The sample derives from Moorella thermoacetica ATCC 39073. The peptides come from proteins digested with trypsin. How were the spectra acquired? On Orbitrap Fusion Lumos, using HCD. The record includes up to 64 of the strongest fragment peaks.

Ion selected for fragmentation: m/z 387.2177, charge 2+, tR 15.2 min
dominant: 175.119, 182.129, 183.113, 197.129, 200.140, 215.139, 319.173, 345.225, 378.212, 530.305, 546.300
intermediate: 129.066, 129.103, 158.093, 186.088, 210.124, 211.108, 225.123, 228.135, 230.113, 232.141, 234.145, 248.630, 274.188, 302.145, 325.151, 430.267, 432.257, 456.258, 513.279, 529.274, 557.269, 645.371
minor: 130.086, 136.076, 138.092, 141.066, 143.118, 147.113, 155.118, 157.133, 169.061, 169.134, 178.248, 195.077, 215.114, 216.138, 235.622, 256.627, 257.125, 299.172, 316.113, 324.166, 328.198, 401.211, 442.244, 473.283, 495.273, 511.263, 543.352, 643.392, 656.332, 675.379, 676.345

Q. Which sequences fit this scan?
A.
  QVNLSGR (99%)

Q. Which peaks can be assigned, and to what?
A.
y1: 175.119
y2: 232.141
y3: 319.173
y4: 432.257
y5: 546.300
y6: 645.371
b2: 228.135
y1-NH3: 158.093
y2-NH3: 215.114
y3-NH3: 302.145
y5-NH3: 529.274
b2-H2O: 210.124
b2-NH3: 211.108
b3-H2O: 324.166
b3-NH3: 325.151
a2: 200.140
parent-H2O++: 378.212

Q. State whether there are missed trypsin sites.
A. The peptide contains none.

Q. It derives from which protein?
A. Bifunctional protein GlmU (glmU, Q2RMC5), residues 442 to 448 (other genes whose proteins hold it: 1).

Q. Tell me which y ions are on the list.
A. y1, y2, y3, y4, y5 and y6.

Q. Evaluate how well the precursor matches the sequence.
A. Calc. m/z 387.2169, error +2.2 ppm.